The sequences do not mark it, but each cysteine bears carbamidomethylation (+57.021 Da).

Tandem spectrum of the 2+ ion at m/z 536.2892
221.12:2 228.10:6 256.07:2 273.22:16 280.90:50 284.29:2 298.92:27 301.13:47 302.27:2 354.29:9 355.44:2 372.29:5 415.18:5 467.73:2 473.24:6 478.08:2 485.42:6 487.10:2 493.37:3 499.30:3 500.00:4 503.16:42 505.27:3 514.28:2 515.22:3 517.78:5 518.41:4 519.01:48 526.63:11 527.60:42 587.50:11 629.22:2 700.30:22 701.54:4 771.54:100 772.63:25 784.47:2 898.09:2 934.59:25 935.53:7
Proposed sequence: HYAINANLR - confident, 99%
Modified residues: none; Explained intensity: 58%; Bond coverage: 6 of 8; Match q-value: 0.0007; Order taken from the database: A6-N7, L8-R9
Identified fragments: 273.22 -> a2 | 301.13 -> b2 | 354.29 -> b3-H2O | 355.44 -> b3-H2O iso1 | 372.29 -> b3 | 473.24 -> y4 | 485.42 -> b4 | 527.60 -> precursor-H2O(2+) | 587.50 -> y5 | 700.30 -> y6 | 771.54 -> y7 | 772.63 -> y7 iso1 | 784.47 -> b7 | 934.59 -> y8 | 935.53 -> y8 iso1

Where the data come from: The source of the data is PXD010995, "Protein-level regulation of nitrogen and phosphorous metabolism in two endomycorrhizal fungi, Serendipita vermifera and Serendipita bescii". This sample is of Serendipita vermifera MAFF 305830 origin. Peptides were generated by digestion with trypsin. Fragment masses are of low resolution, good to about 0.5 m/z.